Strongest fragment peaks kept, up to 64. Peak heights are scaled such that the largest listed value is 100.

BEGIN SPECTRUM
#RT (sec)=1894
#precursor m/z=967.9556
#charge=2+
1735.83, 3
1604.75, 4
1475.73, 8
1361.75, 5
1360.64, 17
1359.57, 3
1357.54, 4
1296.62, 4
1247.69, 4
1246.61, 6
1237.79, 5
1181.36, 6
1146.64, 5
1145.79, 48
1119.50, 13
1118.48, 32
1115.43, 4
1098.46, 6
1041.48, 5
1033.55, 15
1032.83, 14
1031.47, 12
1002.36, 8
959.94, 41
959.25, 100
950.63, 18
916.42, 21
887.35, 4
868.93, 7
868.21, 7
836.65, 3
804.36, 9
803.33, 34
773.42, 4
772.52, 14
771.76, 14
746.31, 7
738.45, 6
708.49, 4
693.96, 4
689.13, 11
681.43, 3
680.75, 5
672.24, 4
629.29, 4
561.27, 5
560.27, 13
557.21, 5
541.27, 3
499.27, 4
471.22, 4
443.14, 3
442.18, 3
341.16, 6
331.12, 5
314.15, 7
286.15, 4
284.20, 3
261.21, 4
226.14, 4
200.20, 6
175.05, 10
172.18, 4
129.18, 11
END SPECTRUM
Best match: QAMEDNKSDIGWGSQIR (prob. 99%)
PTMs: none | Elemental formula: C80H127N25O29S | Theoretical neutral mass: 1933.8952 Da | Mass error: +0.7 ppm | Observed mass: 1933.897 Da | Residues the ladder does not order: Q1-A2, G13-I16
Peak identities: 172.18 [a2] | 175.05 [y1] | 314.15 [b3-NH3] | 331.12 [b3] | 442.18 [b4-H2O] | 557.21 [b5-H2O] | 560.27 [y5] | 561.27 [y5 isotope] | 672.24 [b6-NH3] | 680.75 [y12++] | 689.13 [b6] | 738.45 [y13++] | 746.31 [y6] | 803.33 [y7] | 804.36 [y7 isotope] | 887.35 [b8-NH3] | 916.42 [y8] | 959.25 [prec-H2O++] | 959.94 [prec-NH3++] | 1002.36 [b9-NH3] | 1031.47 [y9] | 1115.43 [b10-NH3] | 1118.48 [y10] | 1119.50 [y10 isotope] | 1246.61 [y11] | 1247.69 [y11 isotope] | 1357.54 [b12-H2O] | 1360.64 [y12] | 1361.75 [y12 isotope] | 1475.73 [y13] | 1604.75 [y14] | 1735.83 [y15]

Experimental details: Protease: trypsin. Data were collected with HCD fragmentation on Orbitrap Fusion. Fragments were measured at unit resolution, so match them within 0.5 m/z.